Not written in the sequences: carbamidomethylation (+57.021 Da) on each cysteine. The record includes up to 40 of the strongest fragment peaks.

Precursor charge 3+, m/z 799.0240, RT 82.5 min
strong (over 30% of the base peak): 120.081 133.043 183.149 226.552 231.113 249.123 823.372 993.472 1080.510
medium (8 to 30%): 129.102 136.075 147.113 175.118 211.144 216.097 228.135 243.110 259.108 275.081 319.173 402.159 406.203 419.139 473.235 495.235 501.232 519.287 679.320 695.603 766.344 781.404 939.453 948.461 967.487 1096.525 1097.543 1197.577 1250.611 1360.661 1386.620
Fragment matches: immonium F at 120.081; y1-H2O at 129.102; immonium C(cam) at 133.043; immonium Y at 136.075; y1 at 147.113; a2 at 249.123; b2-H2O at 259.108; b3-H2O at 419.139; y6 at 781.404; y7 at 967.487; y8 at 1096.525; y9 at 1197.577
Sequence: EFCNLNQEYTEWEETFKK [90%]
Molecular formula: C107H151N25O36S
Bond coverage: 5 of 17
Protein: Reverse gyrase (rgy, A0ABX5QV74)
Residues: 56-73
Organism: Fervidobacterium changbaicum
Observed mass: 2394.050 Da

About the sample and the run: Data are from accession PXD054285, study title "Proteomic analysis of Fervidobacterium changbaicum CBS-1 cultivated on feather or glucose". The sample originates from Fervidobacterium changbaicum. The sample: strain: CBS-1; genome: CP026721. The protease used was trypsin. Data were collected on Orbitrap Exploris 480.